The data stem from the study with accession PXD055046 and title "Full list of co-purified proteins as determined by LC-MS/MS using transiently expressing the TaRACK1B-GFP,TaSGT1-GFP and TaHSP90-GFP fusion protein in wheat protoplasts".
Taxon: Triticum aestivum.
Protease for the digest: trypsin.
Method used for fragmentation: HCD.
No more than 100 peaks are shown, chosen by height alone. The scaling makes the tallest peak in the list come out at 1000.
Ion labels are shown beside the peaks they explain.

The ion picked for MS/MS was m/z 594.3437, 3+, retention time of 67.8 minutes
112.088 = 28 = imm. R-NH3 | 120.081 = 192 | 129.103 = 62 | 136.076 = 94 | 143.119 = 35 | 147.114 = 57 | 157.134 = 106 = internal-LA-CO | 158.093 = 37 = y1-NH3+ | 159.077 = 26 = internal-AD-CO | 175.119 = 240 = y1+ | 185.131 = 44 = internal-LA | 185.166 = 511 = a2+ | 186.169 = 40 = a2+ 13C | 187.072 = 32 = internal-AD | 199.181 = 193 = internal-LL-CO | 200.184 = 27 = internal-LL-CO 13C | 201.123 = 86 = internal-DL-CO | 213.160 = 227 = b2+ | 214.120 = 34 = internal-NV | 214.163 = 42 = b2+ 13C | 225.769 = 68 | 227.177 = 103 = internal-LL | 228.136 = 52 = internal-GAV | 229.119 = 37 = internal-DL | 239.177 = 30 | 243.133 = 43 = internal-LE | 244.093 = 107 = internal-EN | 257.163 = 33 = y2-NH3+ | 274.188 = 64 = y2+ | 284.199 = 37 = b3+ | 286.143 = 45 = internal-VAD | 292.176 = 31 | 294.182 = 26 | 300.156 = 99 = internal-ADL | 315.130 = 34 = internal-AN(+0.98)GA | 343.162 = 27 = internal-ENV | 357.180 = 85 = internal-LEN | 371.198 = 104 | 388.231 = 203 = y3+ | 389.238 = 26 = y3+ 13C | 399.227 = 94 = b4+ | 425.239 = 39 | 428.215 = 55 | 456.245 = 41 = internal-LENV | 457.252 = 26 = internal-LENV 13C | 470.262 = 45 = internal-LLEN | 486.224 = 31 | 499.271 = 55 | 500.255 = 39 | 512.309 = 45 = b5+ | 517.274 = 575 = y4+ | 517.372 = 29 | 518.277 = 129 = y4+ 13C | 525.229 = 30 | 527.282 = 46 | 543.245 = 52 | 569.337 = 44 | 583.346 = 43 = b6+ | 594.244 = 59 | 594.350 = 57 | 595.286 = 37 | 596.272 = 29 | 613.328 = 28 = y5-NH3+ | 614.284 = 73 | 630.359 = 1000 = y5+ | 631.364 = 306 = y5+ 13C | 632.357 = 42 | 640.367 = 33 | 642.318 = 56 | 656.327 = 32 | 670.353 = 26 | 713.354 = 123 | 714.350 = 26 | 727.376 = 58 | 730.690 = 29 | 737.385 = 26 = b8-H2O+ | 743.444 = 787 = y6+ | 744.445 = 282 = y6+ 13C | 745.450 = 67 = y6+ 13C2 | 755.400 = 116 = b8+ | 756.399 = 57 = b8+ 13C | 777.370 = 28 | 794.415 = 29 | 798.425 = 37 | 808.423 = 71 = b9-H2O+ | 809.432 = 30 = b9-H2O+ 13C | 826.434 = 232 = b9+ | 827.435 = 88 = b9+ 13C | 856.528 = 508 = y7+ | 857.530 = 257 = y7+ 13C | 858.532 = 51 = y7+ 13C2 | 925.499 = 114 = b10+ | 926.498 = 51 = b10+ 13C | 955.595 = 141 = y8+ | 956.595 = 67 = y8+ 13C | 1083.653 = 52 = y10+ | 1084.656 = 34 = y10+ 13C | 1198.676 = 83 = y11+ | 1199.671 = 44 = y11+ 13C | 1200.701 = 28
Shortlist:
1. LVADLAN(+0.98)GAVLLLENVR (99%)
Share of listed intensity explained: 81%; Cleavages seen: 15 of 16; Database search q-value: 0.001